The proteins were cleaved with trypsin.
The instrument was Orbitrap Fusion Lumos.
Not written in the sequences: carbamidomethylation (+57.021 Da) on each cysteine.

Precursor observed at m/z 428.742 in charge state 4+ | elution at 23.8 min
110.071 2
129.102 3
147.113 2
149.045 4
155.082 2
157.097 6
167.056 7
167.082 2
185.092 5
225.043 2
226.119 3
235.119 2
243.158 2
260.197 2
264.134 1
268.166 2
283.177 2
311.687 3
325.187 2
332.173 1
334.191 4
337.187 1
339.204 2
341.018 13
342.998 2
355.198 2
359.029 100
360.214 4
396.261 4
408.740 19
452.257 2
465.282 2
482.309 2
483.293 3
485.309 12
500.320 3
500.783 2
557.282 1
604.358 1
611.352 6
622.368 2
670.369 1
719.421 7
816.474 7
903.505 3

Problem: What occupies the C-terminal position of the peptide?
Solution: Residue: lysine (K).

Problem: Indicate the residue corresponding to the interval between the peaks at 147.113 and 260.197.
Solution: The interval measures 113.084 and matches leucine or isoleucine (L/I), residue mass 113.084.

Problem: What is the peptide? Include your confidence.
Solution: KPGLSQTPSPPHPQLK [99%]

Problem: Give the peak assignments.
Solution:
| m/z | ion |
|---|---|
| 408.740 | y7^2 |
| 485.309 | y4 |
| 816.474 | y7 |
| 719.421 | y6 |
| 611.352 | b6 |
| 396.261 | b4 |
| 334.191 | y9^3 |
| 360.214 | y6^2 |
| 129.102 | y1-H2O |
| 311.687 | y5^2 |
| 903.505 | y8 |
| 483.293 | b5 |
| 465.282 | b5-H2O |
| 268.166 | internal PGL |
| 500.783 | y9^2 |
| 452.257 | y8^2 |
| 622.368 | y5 |
| 260.197 | y2 |
| 283.177 | b3 |
| 147.113 | y1 |
| 110.071 | H immonium |
| 355.198 | internal PGLS |
| 339.204 | internal PQL |
| 243.158 | y4^2 |
| 332.173 | internal PPH |
| 670.369 | internal PPHPQL |
| 557.282 | internal PPHPQ |

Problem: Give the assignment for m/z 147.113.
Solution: Ion: y1. m/z: 147.113. Corresponds to the last residue (K), charge 1+.

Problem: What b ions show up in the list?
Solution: b3, b4, b5 and b6.

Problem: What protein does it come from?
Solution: Cortactin-binding protein 2 (CTTNBP2, Q8WZ74), residues 549 to 564.

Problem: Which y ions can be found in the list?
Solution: y1, y2, y4, y5, y6, y7, y8 and y9.